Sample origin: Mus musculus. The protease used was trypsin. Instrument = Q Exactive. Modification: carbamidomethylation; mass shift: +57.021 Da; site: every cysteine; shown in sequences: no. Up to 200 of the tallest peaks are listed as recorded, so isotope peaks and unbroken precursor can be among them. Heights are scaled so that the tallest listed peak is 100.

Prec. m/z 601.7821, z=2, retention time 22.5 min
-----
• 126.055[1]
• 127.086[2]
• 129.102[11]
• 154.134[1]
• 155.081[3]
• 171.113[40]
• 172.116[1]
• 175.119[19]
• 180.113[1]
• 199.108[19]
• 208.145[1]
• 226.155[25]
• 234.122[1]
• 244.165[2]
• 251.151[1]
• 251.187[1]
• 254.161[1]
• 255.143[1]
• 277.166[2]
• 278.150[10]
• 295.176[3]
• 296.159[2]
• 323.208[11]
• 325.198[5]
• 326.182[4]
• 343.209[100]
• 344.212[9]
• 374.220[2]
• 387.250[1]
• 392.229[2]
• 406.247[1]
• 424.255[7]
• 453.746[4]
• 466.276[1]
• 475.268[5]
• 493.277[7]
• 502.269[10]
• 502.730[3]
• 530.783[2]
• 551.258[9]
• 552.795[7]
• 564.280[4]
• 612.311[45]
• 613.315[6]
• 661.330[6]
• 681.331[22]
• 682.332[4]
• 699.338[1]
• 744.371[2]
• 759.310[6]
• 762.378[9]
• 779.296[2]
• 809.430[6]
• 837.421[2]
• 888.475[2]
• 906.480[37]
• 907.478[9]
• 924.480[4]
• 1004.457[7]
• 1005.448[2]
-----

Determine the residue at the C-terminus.
Arginine, written R.

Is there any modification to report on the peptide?
Yes, the peptide is modified: phosphorylation on S5.

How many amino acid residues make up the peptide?
Number of residues: 11.

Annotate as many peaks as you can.
* 175.119 = y1
* 343.209 = y3
* 612.311 = y6
* 1004.457 = y9
* 502.730 = y9++
* 551.258 = y10++
* 199.108 = b2
* 296.159 = b3
* 424.255 = b4
* 325.198 = y3-H2O
* 326.182 = y3-NH3
* 681.331 = y7-H3PO4
* 809.430 = y8-H3PO4
* 906.480 = y9-H3PO4
* 453.746 = y9-H3PO4++
* 502.269 = y10-H3PO4++
* 278.150 = b3-H2O
* 406.247 = b4-H2O
* 493.277 = b5-H3PO4
* 762.378 = b8-H3PO4
* 171.113 = a2
* 552.795 = prec-H3PO4++
* 127.086 = int PG-CO
* 155.081 = int PG
* 226.155 = int PK
* 323.208 = int PPK
* 172.116 = a2 M+1
* 344.212 = y3 M+1
* 613.315 = y6 M+1
* 682.332 = y7-H3PO4 M+1
* 907.478 = y9-H3PO4 M+1

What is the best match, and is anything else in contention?
TPPKS[Phospho]PGDPAR
Assignment confidence: confident
Next best: none

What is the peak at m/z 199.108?
m/z: 199.108 | Ion: b2 | Description: the first 2 residues (TP), charge 1+

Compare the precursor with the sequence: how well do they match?
Against the calculated m/z of 601.7819, the error is +0.3 ppm.

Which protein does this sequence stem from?
Tubulin polymerization-promoting protein (Tppp, Q7TQD2), residues 15 to 25.